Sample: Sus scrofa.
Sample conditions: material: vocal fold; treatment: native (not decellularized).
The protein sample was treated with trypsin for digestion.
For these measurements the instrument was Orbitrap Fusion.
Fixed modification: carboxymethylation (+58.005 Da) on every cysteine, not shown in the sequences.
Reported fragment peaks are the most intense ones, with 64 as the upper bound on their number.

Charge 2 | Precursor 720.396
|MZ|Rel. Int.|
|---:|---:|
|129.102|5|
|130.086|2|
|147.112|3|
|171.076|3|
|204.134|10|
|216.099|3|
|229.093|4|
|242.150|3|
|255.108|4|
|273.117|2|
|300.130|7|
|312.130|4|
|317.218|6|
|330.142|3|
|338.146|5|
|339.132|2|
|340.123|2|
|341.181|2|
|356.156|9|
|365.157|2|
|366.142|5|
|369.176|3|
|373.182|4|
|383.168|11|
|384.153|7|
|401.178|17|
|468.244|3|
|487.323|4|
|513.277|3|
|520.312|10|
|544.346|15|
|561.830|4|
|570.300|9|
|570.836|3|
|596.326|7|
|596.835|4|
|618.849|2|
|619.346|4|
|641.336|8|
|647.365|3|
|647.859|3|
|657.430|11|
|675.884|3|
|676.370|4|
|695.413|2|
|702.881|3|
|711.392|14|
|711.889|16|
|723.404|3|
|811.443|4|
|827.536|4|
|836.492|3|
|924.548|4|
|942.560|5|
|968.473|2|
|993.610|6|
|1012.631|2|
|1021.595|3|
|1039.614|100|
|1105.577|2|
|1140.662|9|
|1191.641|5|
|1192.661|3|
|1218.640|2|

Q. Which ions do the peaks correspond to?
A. 129.10 y1-H2O, 130.09 y1-NH3, 147.11 y1, 204.13 y2, 216.10 internal NT, 229.09 internal GGN, 300.13 b4, 317.22 y3, 330.14 internal GGNT, 373.18 a5, 383.17 b5-H2O, 384.15 b5-NH3, 401.18 b5, 487.32 y5, 520.31 y11^2, 544.35 y6, 561.83 y12-H2O^2, 570.84 y12^2, 618.85 y13-H2O^2, 619.35 y13-NH3^2, 647.37 y14-H2O^2, 647.86 y14-NH3^2, 657.43 y7, 676.37 y15-NH3^2, 711.39 parent-H2O^2, 711.89 parent-NH3^2, 827.54 y9, 924.55 y10-H2O, 942.56 y10, 1021.60 y11-H2O, 1039.61 y11, 1140.66 y12, 1218.64 b14-H2O

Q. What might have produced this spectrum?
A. AGGNTPS(+27.99)GLLGGLLGK [90%]